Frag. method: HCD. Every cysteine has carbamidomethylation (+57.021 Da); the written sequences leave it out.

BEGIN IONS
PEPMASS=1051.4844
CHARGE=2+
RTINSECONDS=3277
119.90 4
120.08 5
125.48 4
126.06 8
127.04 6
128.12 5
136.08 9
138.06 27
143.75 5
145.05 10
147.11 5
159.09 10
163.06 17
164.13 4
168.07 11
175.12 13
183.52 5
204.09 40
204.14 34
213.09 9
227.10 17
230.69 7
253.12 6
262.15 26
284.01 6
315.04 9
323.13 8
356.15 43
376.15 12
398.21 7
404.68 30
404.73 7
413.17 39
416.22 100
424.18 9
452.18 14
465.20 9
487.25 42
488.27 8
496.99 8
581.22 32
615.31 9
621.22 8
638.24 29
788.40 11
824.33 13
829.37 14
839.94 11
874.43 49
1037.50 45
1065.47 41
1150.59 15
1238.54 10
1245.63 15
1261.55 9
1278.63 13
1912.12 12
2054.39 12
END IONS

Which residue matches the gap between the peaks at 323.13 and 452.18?
That is a gap of 129.05, so it matches glutamate (E) (residue mass 129.04).

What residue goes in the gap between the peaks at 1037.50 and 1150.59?
Taking the difference yields 113.09, in agreement with leucine or isoleucine (L/I), residue mass 113.08.

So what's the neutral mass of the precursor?
The expression (m/z − 1.00728) × 2 evaluates to 2100.954 Da.

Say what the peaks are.
136.08  imm(Y)
147.11  y1
159.09  imm(W)
204.14  y2
213.09  int(PD)
227.10  int(PE)
323.13  b3
356.15  int(PEE)
398.21  y4-H2O
413.17  int(PEEG)
416.22  y4
424.18  a4
452.18  b4
487.25  y5
581.22  b5
615.31  y6
621.22  b6-NH3
638.24  b6
824.33  b7
874.43  y9
1037.50  y10
1065.47  b9
1150.59  y11
1278.63  y12

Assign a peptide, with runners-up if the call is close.
#1 (-17.03)-QNPEEGWQLYTSAQAPDGK [99%]

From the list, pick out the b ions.
b3, b4, b5, b6, b7 and b9.

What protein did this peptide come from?
Noelin-2 (OLFM2, O95897), residues 25 to 43.

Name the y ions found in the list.
y1, y2, y4, y5, y6, y9, y10, y11 and y12.

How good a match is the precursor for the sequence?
+7.3 ppm, based on a calculated m/z of 1051.4767.